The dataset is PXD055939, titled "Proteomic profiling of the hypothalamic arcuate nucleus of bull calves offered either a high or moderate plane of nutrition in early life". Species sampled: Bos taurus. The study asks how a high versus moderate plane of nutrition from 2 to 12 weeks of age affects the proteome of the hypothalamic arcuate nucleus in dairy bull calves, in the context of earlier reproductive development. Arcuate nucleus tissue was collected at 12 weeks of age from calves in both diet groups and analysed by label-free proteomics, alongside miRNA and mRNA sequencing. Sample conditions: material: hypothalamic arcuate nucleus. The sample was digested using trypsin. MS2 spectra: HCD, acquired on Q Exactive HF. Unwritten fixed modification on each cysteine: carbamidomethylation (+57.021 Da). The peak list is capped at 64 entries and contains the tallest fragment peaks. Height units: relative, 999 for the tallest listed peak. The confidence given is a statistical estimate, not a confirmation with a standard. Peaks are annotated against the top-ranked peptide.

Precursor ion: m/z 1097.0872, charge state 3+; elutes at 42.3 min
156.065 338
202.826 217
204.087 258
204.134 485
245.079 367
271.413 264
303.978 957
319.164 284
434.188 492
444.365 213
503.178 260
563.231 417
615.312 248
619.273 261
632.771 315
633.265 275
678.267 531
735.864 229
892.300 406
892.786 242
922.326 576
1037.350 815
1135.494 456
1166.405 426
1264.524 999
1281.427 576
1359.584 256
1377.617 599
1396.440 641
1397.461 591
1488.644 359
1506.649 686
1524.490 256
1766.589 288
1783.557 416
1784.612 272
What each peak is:
y2 +GK 204.134
y3 +D 319.164
y4 +D 434.188
y5 +E 563.231
y6 +D 678.267
y8 +DE 922.326
y9 +D 1037.350
y10 +E 1166.405
y11 +D 1281.427
y12 +D 1396.440
y13 +Q 1524.490
y16 +SGD 1783.557
y16(2+) 892.300
b10 1135.494
b11 +E 1264.524
b11(2+) 632.771
b12 +L 1377.617
b13 +E 1506.649
y16-NH3 1766.589
b12-H2O 1359.584
b13-H2O 1488.644
int(ED) 245.079
Assignment: ELGHPVEEEDELESGDQDDEDDEDEDDGK
Probability: 99%
Alternatives: -
Formula: C129H189N33O68; Calculated mass: 3288.2346 Da; From protein: General vesicular transport factor p115 (USO1, P41541); Residues: 928-956; Organism: Bos taurus; Measured neutral mass: 3288.240 Da; Order not shown by the fragments: E1-D10, S14-D16, D22-E23, G28-K29